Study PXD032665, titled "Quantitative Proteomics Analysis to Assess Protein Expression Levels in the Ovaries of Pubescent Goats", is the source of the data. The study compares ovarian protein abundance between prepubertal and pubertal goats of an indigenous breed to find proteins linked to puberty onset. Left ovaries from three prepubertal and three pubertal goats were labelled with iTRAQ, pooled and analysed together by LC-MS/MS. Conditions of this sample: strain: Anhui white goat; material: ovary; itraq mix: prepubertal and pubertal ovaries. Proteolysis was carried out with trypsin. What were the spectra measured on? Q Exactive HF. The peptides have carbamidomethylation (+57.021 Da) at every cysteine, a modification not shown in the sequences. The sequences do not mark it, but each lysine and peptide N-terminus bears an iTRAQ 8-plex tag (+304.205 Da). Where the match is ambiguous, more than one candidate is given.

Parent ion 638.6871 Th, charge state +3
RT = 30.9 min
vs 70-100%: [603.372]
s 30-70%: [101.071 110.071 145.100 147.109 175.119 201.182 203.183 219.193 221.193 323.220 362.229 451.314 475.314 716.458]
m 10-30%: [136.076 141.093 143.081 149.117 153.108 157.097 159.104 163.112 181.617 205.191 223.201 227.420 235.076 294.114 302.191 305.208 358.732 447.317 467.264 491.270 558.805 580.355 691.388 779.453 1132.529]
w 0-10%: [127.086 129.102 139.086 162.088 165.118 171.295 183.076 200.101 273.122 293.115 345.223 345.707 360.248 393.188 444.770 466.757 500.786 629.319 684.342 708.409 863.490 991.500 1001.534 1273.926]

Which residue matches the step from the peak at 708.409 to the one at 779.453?
The difference is 71.044, which corresponds to alanine (A), residue mass 71.037.

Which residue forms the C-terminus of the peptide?
K (lysine).

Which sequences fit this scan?
  GLQLM[Oxidation]SGQAQEK, secure, 99%

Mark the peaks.
451.31 = y1, 580.36 = y2, 708.41 = y3, 779.45 = y4, 362.23 = b1, 475.31 = b2, 603.37 = b3, 716.46 = b4, 863.49 = b5, 691.39 = y3-NH3, 345.71 = y3-H2O(2+), 447.32 = a2, 101.07 = immonium Q, 305.21 = cleaved tag